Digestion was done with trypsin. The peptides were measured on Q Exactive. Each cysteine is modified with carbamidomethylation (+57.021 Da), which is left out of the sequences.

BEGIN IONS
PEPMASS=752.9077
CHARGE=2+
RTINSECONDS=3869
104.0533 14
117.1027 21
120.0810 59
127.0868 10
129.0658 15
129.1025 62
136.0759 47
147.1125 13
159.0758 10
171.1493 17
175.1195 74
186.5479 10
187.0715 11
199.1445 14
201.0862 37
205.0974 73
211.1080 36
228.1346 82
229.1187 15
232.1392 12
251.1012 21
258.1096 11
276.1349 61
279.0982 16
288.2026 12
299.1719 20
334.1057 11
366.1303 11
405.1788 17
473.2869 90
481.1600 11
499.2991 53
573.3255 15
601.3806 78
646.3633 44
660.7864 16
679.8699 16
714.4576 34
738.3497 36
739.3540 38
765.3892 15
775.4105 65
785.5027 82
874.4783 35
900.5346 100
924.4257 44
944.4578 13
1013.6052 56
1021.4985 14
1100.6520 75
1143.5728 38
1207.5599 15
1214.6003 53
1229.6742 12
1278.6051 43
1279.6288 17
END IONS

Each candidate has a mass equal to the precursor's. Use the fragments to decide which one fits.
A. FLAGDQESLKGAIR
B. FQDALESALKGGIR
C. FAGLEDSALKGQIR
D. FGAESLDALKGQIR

The answer is FGAESLDALKGQIR, option D. Counting the matched b and y ions gives 2 for A, 5 for B, 8 for C and 13 for D.

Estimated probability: 99%
Fragment matches: {"y8": 900.5346, "y4": 473.2869, "y7": 785.5027, "y5": 601.3806, "y10": 1100.6520, "y1": 175.1195, "b2": 205.0974, "b3": 276.1349, "imm. F": 120.0810, "y9": 1013.6052, "internal AE": 201.0862, "y6": 714.4576, "internal GQI": 299.1719, "b4": 405.1788, "internal LD": 229.1187, "internal GA": 129.0658, "y11": 1229.6742, "y2": 288.2026, "internal DA": 187.0715, "internal GAE": 258.1096, "internal DA-CO": 159.0758}